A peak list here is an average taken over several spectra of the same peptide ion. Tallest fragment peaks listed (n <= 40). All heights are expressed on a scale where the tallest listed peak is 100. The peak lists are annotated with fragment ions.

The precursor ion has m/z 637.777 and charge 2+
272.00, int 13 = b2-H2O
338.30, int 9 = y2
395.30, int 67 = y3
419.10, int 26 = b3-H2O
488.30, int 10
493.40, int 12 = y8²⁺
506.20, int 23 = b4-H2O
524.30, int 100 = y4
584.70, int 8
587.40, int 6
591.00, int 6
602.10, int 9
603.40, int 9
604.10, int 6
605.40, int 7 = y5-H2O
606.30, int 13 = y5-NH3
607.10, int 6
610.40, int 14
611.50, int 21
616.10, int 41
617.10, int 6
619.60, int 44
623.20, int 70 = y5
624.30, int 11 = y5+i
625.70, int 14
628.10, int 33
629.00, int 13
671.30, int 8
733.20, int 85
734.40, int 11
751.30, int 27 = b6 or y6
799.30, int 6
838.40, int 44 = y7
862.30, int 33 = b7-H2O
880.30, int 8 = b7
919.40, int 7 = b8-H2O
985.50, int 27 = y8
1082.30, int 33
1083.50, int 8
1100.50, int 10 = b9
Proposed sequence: EC[Carbamidomethyl]FSQVEGYR
P(correct): 0.99
Modifications: carbamidomethylation on C2 | Elemental formula: C54H79N15O19S | Calculated monoisotopic mass: 1273.5397 Da | Explained intensity: 56% | Bond coverage: 7 of 9 | From protein: Probable mannosyl-oligosaccharide glucosidase (SPAC6G10.09, O14255) | Position in protein: 556-565 | Organism: Schizosaccharomyces pombe | Residues whose order the peaks leave open: E1-C2, S4-Q5

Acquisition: Sample source (organism): Schizosaccharomyces pombe. The experiment used CID for fragmentation. Fragment tolerance: 0.5 m/z.